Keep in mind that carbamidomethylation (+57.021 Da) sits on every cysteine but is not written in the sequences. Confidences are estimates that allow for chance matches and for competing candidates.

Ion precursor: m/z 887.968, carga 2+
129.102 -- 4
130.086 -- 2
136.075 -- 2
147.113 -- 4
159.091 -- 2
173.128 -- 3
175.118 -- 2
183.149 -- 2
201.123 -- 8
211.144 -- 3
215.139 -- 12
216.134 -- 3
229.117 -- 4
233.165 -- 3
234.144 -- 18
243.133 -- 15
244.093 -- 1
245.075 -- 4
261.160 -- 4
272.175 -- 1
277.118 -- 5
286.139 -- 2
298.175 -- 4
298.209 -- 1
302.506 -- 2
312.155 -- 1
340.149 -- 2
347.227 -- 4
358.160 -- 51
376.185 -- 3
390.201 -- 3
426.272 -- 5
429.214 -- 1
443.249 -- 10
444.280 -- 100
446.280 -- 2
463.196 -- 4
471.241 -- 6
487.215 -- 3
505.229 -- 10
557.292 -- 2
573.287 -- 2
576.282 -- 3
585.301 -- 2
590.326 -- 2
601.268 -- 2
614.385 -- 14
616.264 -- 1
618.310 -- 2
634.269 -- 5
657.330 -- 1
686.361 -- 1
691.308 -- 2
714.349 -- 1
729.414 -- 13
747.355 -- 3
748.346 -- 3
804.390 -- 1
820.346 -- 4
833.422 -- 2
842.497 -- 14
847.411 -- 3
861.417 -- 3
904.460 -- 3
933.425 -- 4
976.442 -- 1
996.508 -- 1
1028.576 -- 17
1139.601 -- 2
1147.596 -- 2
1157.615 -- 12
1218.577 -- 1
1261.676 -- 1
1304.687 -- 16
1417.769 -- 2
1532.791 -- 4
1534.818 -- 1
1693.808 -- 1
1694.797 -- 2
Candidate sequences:
  IEDIFEWIDGIPLSK (confident)
Modified residues: none
Formula: C84H127N17O25
Theoretical neutral mass: 1773.9189 Da
Intensity explained: 86%
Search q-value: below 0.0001
Protein's organism: Nasonia vitripennis
Observed mass: 1773.921 Da
Interpreted peaks: 147.11 y1, 234.14 y2, 347.23 y3, 444.28 y4, 614.39 y6, 729.41 y7, 842.50 y8, 1028.58 y9, 1157.62 y10, 1304.69 y11, 1417.77 y12, 1532.79 y13, 243.13 b2, 358.16 b3, 471.24 b4, 618.31 b5, 747.36 b6, 933.43 b7, 1218.58 b10, 129.10 y1-H2O, 130.09 y1-NH3, 216.13 y2-H2O, 426.27 y4-H2O, 1139.60 y10-H2O, 340.15 b3-H2O, 215.14 a2, 443.25 a4, 173.13 LS-CO internal, 183.15 IP-CO internal, 201.12 LS internal, 211.14 IP internal, 229.12 DI internal, 233.17 IF-CO internal, 245.08 ED internal, 261.16 IF internal, 277.12 FE internal, 286.14 IDG internal, 298.18 PLS internal, 376.19 DIF internal, 390.20 IFE internal, 429.21 EWI internal, 463.20 FEW internal, 505.23 EDIF internal, 576.28 IFEW internal, 159.09 W immonium

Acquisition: Sample species: Nasonia vitripennis. The peptides result from digestion with trypsin. Instrument used: Q Exactive HF.